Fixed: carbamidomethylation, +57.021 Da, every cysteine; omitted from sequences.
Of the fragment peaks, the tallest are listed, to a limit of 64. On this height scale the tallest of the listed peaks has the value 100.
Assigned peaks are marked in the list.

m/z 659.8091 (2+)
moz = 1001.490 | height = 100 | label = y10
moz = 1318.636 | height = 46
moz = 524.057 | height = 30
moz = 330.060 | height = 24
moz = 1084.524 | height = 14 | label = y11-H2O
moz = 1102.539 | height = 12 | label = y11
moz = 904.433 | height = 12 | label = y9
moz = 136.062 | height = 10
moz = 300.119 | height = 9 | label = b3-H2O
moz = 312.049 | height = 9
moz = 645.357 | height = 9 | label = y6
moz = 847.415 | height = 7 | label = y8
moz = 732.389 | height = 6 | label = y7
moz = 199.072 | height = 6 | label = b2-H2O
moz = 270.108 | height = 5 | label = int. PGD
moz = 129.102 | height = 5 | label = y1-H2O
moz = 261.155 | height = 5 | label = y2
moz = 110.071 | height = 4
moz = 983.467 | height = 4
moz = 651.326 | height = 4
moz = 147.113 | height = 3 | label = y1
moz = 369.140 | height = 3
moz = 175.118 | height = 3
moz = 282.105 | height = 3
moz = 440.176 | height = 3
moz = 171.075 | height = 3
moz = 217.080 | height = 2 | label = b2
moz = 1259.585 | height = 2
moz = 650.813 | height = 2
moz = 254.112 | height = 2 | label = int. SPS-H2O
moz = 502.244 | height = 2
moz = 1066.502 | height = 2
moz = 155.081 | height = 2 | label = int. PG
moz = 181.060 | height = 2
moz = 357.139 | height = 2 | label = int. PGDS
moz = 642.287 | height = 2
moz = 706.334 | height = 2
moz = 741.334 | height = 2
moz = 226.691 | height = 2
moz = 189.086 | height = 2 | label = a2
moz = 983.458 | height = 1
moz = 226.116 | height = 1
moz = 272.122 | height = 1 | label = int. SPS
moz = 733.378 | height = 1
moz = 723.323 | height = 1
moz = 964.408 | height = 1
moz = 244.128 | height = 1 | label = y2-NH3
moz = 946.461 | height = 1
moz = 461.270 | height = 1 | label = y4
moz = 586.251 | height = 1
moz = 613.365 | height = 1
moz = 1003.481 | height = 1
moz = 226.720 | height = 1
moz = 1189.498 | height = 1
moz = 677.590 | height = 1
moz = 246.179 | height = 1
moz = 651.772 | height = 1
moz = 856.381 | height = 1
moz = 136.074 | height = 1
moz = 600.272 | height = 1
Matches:
1. ESTPGDSPSTVNK (99%)
Modifications: none | Chemical formula: C53H87N15O24 | Precursor mass error: -0.9 ppm | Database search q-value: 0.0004 | Source protein: Ubiquitin-associated protein 2 (UBAP2, Q5T6F2) | Residues: 467-479 | Protein's organism: Homo sapiens | Precursor neutral mass: 1317.604 Da

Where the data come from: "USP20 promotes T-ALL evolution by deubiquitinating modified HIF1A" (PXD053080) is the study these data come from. Species: Homo sapiens. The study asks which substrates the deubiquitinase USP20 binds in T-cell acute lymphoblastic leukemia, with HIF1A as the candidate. Recorded for this sample: material: cell lysate immunoprecipitate; genotype: USP20-Flag overexpression; treatment: anti-Flag (USP20-Flag) pull-down. The sample was digested using trypsin. Data were collected on Orbitrap Exploris 480. Multiply charged fragments may be listed at their singly charged m/z, since the data were charge-deconvoluted.